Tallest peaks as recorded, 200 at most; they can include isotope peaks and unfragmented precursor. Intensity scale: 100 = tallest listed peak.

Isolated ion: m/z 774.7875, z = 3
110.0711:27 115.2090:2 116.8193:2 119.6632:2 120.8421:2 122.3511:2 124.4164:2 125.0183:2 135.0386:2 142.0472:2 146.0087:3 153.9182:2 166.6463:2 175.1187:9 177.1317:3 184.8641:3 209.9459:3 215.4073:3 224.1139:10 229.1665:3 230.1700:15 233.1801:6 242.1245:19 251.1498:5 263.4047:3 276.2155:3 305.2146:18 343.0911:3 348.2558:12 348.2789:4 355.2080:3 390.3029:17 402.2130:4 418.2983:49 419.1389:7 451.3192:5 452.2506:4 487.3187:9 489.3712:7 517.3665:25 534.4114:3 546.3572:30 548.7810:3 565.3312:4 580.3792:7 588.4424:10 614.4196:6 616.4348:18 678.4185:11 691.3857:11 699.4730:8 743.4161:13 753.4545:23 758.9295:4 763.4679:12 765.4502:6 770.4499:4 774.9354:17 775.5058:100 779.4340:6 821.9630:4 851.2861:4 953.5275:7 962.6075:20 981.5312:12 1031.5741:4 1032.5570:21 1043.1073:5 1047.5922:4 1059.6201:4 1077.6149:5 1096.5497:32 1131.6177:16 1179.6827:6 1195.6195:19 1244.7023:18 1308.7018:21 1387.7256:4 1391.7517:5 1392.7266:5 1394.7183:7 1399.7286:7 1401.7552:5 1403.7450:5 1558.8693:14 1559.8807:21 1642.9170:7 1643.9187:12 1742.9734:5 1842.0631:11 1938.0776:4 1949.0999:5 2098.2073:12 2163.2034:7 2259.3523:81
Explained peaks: 175.1187 (y1), 305.2146 (cleaved tag), 390.3029 (a1), 418.2983 (b1), 489.3712 (a2), 517.3665 (b2), 588.4424 (a3), 616.4348 (b3), 699.4730 (b4-64), 753.4545 (p-64^3), 763.4679 (b4), 962.6075 (y5), 1059.6201 (y6-18), 1559.8807 (y12), 1642.9170 (y13-64), 1643.9187 (y13-64+i)
Peptide: [TMTpro]-IVVM[Oxidation]PGGGITDK[TMTpro]NLQR
ID confidence: high, 99%
Close rivals: none in contention
Elemental formula: C89[13C]14H178N24[15N]4O29S | Precursor mass error: +0.9 ppm | Backbone bonds with an ion: 6 of 15 | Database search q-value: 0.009 | Neutral mass: 2321.341 Da | Order not fixed by the main ion series: P5-D11, K12-Q15

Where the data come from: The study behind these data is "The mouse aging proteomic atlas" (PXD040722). organism=Mus musculus. The sample: strain: C57BL/6J; genotype: wild type; mixed in run: ages 6, 15, 24 and 30 months. Digested with trypsin. Instrument for these spectra: Orbitrap Fusion Lumos.